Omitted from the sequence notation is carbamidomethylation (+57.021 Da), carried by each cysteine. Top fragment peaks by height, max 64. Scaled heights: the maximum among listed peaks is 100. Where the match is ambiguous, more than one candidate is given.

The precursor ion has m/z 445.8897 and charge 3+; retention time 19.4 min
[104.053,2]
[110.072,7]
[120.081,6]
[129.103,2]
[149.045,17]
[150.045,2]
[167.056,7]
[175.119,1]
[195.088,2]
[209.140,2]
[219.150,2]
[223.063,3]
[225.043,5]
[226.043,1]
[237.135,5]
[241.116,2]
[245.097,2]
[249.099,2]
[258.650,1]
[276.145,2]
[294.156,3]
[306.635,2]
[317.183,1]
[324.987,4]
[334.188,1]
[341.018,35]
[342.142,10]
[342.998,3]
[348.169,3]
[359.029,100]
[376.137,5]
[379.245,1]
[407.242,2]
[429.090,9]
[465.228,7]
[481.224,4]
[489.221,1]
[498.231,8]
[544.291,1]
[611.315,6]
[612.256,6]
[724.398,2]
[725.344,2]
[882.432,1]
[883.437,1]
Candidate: HVPM[Oxidation]MLIGVHGE - fair; alternatively HVPMM[Oxidation]LIGVHGE - speculative
Source protein: Lipoprotein-related protein (VC_1064, Q9KT41)
Position in protein: 132-143
Organism: Vibrio cholerae
Assigned peaks, taking the likeliest candidate: immonium M (104.05), immonium H (110.07), a2 (209.14), b2 (237.14), b4²⁺ (241.12), int(GVH) (294.16), b5²⁺ (306.64), b3 (334.19), y3 (342.14), int(PM[Oxidation]M) (376.14), int(IGVH) (407.24), b4 (481.22), int(PM[Oxidation]ML) (489.22), y5 (498.23), y6 (611.32), b5 (612.26), y7 (724.40), b6 (725.34)

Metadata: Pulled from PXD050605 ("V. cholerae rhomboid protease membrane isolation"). In terms of species, the sample is from Vibrio cholerae O1 biovar El Tor str. N16961. Membrane fractions of Vibrio cholerae wild type, a glpG deletion mutant and an rssP insertion mutant were compared by label-free proteomics. The aim was to find proteins that need the rhomboid proteases GlpG or RssP for membrane localization. Recorded for this sample: strain: N16961; material: membrane fraction; fraction: gel band 10. For digestion, trypsin was used. Instrument of acquisition: Orbitrap Fusion Lumos.